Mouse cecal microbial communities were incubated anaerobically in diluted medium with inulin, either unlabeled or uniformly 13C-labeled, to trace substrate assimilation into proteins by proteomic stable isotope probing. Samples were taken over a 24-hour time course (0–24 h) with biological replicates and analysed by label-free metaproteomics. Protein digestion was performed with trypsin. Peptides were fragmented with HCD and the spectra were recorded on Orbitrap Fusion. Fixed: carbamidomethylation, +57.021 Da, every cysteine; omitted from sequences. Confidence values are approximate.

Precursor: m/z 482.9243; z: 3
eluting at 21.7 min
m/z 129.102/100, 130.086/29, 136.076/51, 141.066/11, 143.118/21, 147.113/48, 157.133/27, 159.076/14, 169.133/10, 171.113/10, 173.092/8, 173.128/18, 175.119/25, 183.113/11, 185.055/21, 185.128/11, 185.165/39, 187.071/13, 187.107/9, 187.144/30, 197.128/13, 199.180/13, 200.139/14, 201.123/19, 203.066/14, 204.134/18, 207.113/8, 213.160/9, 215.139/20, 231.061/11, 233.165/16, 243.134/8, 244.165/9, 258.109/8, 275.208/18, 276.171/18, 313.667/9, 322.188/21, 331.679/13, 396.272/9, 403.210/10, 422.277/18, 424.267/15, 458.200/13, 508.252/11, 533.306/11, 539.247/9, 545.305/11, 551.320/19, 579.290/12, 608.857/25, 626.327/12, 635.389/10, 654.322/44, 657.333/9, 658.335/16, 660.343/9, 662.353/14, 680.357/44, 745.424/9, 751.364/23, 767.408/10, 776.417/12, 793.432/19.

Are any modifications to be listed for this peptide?
No reportable modification.

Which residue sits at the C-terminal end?
Lysine (K).

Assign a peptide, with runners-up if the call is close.
DDARPVIEEFKK (99%)

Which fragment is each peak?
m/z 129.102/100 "y1-H2O", 130.086/29 "y1-NH3", 136.076/51 "unknown", 141.066/11 "unknown", 143.118/21 "unknown", 147.113/48 "y1", 157.133/27 "unknown", 159.076/14 "unknown", 169.133/10 "unknown", 171.113/10 "unknown", 173.092/8 "unknown", 173.128/18 "unknown", 175.119/25 "unknown", 183.113/11 "unknown", 185.055/21 "unknown", 185.128/11 "unknown", 185.165/39 "unknown", 187.071/13 "unknown", 187.107/9 "unknown", 187.144/30 "unknown", 197.128/13 "unknown", 199.180/13 "unknown", 200.139/14 "unknown", 201.123/19 "unknown", 203.066/14 "a2", 204.134/18 "unknown", 207.113/8 "unknown", 213.160/9 "unknown", 215.139/20 "unknown", 231.061/11 "b2", 233.165/16 "unknown", 243.134/8 "unknown", 244.165/9 "unknown", 258.109/8 "unknown", 275.208/18 "y2", 276.171/18 "unknown", 313.667/9 "unknown", 322.188/21 "unknown", 331.679/13 "y5-H2O 2+", 396.272/9 "unknown", 403.210/10 "unknown", 422.277/18 "y3", 424.267/15 "internal ARPV", 458.200/13 "b4", 508.252/11 "unknown", 533.306/11 "y4-H2O", 539.247/9 "unknown", 545.305/11 "unknown", 551.320/19 "y4", 579.290/12 "unknown", 608.857/25 "y10 2+", 626.327/12 "a6", 635.389/10 "unknown", 654.322/44 "b6", 657.333/9 "unknown", 658.335/16 "unknown", 660.343/9 "unknown", 662.353/14 "y5-H2O", 680.357/44 "y5", 745.424/9 "unknown", 751.364/23 "unknown", 767.408/10 "b7", 776.417/12 "y6-NH3", 793.432/19 "unknown".

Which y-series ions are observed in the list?
y1, y2, y3, y4, y5 and y10.

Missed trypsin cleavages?
Yes; the enzyme missed 1, after K11.

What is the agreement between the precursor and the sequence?
The error is -0.3 ppm relative to the theoretical m/z of 482.9244.

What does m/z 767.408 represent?
The m/z 767.408 peak is b7, meaning the first 7 residues (DDARPVI), charge 1+.